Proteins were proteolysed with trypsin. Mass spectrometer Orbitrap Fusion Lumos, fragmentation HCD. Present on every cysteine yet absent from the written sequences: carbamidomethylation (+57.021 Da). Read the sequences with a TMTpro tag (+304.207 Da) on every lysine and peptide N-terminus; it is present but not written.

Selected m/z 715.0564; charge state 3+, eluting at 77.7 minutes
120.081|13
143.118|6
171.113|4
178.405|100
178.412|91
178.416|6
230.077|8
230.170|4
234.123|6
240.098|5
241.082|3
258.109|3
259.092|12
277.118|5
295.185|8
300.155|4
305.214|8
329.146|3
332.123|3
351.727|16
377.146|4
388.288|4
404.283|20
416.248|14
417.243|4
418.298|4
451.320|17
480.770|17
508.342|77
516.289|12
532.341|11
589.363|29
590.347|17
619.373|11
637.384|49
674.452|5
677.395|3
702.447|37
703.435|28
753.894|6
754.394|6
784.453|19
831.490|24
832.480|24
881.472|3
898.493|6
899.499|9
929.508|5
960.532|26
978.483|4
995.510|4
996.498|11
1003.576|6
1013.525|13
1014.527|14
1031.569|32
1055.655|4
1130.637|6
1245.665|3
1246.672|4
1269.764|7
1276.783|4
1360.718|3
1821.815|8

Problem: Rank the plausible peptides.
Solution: VQGLEQ(+0.98)AVDNFEGK, probability 0.99

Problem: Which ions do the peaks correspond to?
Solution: y2 = 508.342, y3 = 637.384, b4 = 702.447, b7 = 1031.569, b3 = 589.363, b6 = 960.532, b5 = 831.490, b1 = 404.283, y4 = 784.453, y1 = 451.320, y6 M+1 = 1014.527, y6 = 1013.525, imm(F) = 120.081, internal EQ(+0.98) = 259.092, b2 = 532.341, y3-H2O = 619.373, y6-NH3 = 996.498, internal DN = 230.077, cleaved tag = 305.214, b8 = 1130.637, y5 = 898.493, a7 = 1003.576, internal GL-CO = 143.118, a4 = 674.452, internal FE = 277.118, b9 M+1 = 1246.672, internal GL = 171.113, internal GLE = 300.155, y6-H2O = 995.510, internal DNF = 377.146, b9 = 1245.665, y5-NH3 = 881.472, internal EQ(+0.98)-H2O = 241.082, internal VDN = 329.146

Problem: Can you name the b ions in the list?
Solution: b1, b2, b3, b4, b5, b6, b7, b8 and b9.